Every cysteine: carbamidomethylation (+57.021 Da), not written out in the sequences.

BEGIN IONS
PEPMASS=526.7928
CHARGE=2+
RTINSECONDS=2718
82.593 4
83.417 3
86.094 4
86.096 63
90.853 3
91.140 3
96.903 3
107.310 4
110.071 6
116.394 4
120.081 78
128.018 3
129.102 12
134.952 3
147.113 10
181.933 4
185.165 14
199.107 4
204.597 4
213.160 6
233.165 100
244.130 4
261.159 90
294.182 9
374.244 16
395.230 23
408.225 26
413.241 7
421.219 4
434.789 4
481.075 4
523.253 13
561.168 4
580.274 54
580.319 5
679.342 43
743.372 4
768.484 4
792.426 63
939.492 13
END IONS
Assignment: LFLVGN(deam)FNK
Chance of being right: 65%
Other possibilities: LFLVGNFN(deam)K (confidence 30%)
Annotated peaks for the leading candidate: imm(L/I) = 86.096, imm(F) = 120.081, y1-H2O = 129.102, y1 = 147.113, LV-CO internal = 185.165, LV internal = 213.160, a2 = 233.165, y2-NH3 = 244.130, b2 = 261.159, b3 = 374.244, y3 = 408.225, y4 = 523.253, y5 = 580.274, y6 = 679.342, b7 = 792.426, y8 = 939.492

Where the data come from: The sample material stems from Prevotella intermedia ATCC 25611 = DSM 20706. Digestion protease: trypsin. Measurements were performed with Orbitrap Fusion Lumos as the instrument.